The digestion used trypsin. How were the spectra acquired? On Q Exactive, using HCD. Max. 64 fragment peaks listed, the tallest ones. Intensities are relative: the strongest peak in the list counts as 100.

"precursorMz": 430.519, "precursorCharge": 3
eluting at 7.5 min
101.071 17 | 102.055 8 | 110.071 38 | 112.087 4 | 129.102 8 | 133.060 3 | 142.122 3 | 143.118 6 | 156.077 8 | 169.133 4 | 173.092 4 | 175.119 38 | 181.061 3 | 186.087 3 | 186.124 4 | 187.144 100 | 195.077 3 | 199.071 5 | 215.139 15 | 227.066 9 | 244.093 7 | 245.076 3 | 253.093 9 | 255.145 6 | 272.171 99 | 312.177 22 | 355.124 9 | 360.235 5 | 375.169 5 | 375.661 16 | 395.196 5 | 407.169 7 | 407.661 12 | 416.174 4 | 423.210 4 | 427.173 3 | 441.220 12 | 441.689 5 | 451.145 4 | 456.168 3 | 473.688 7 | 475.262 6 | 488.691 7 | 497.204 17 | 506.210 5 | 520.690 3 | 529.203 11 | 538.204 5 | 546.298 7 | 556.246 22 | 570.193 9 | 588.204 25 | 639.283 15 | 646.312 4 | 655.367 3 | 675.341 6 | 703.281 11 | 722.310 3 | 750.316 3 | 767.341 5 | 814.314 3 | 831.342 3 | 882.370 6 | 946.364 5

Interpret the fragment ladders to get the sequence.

A neutral mass of 1288.535 Da follows from the precursor at m/z 430.519 with charge 3+.

y-ion series, C-terminus onward, starting at 19.018 (water plus a proton):
y1 175.119: +156.101 = R
y2 312.177: +137.058 = H
y3 441.220: +129.043 = E
y4 556.246: +115.026 = possibly D
y5 703.281: +147.035 = M(+15.99)
y6 831.342: +128.061 = Q
y7 946.364: +115.022 = D
What remains between the final y ion and the whole peptide (MH+)? 343.18 = a stretch of undetermined residues

Sequence with mass gaps: <gap 343.18>DQM[Oxidation]<gap 115.026>EHR.

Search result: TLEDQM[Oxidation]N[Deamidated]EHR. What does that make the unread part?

Gap 343.18 -> TLE (343.174)
Gap 115.026 -> N[Deamidated] (115.027)
Its calculated mass is 1288.535 Da, and the precursor gives 1288.535.

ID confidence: 99%
Labelled peaks: imm Q (101.071) | imm E (102.055) | imm H (110.071) | imm R-NH3 (112.087) | y1 (175.119) | a2 (187.144) | b2 (215.139) | int(ED-H2O) (227.066) | int(DQ) (244.093) | int(ED) (245.076) | y2 (312.177) | y6-H2O^2 (407.169) | y6-NH3^2 (407.661) | y6^2 (416.174) | y3-H2O (423.210) | y3 (441.220) | y7-CH4SO^2 (441.689) | y7^2 (473.688) | y8-CH4SO^2 (506.210) | y8-H2O^2 (529.203) | y8^2 (538.204) | y4 (556.246) | y5-CH4SO (639.283) | y5 (703.281) | y6-CH4SO (767.341) | y6-NH3 (814.314) | y6 (831.342) | y7-CH4SO (882.370) | y7 (946.364)